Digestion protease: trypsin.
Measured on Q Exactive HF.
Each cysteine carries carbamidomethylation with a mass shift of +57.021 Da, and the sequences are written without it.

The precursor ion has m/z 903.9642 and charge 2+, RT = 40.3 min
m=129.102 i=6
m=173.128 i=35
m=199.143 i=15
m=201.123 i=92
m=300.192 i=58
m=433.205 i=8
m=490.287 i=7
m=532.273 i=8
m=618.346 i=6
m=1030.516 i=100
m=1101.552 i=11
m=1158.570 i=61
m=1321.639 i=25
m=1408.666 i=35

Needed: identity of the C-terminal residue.
K, lysine.

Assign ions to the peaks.
490.287 y(4)
618.346 y(6) +GA
1030.516 y(10)
1101.552 y(11) +A
1158.570 y(12) +G
1321.639 y(13) +Y
1408.666 y(14) +S
201.123 b(2) +TV
300.192 b(3) +V
129.102 y(1)-H2O
173.128 a(2)
199.143 int VV

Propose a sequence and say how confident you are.
TVVVSYGAPSNNGAEITK
Estimated confidence: 99%

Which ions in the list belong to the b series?
b2 and b3.

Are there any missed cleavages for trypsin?
Count: 0.

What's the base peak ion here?
m/z 1030.516 = y(10); the last 10 residues (PSNNGAEITK), charge 1+.

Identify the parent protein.
Fibronectin type III (MLI01_16140, A0A4Y4B7G3, Microbacterium maritypicum), residues 1481 to 1498; the same sequence is also encoded elsewhere (other genes: 1).